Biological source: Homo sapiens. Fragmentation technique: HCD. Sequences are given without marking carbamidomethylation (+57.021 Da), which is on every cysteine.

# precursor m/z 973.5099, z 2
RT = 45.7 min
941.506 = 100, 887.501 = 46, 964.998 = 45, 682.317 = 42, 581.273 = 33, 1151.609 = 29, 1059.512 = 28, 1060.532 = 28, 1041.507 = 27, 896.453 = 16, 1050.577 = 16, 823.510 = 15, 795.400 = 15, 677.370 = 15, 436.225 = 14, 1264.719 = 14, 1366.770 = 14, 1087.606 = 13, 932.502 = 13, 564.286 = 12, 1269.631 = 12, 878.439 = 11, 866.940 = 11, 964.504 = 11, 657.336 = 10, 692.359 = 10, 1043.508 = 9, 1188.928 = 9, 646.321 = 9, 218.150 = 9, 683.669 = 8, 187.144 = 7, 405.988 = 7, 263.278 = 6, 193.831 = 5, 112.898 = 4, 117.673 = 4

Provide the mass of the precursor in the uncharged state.
Multiplying (m/z − 1.00728) by 2 gives a neutral mass of 1945.005 Da.

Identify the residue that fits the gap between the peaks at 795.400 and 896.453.
They sit 101.053 apart, and that matches threonine (T) (residue mass 101.048).

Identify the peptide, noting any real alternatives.
TLGGDHTITYPILQAM(ox)AK, 99%

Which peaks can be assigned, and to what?
y2 +AK	218.15
y4 +AM(ox)	436.23
y5 +Q	564.29
y6 +L	677.37
y8 +PI	887.50
y9 +Y	1050.58
y10 +T	1151.61
y11 +I	1264.72
b6	581.27
b7 +T	682.32
b8 +I	795.40
b9 +T	896.45
b10 +Y	1059.51
b12 +PI	1269.63
y8-CH4SO	823.51
b9-H2O	878.44
b10-H2O	1041.51
a2	187.14
precursor-CH4SO++	941.51
precursor-H2O++	964.50
precursor-NH3++	965.00

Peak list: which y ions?
y2, y4, y5, y6, y8, y9, y10 and y11.

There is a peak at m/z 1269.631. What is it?
The annotation at m/z 1269.631 is b12, which stands for the first 12 residues (TLGGDHTITYPI), charge 1+.

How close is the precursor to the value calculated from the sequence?
Compared with the calculated m/z (973.5062), the error amounts to +3.8 ppm.

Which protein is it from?
Guanidino acid hydrolase, mitochondrial (AGMAT, Q9BSE5), residues 157 to 174.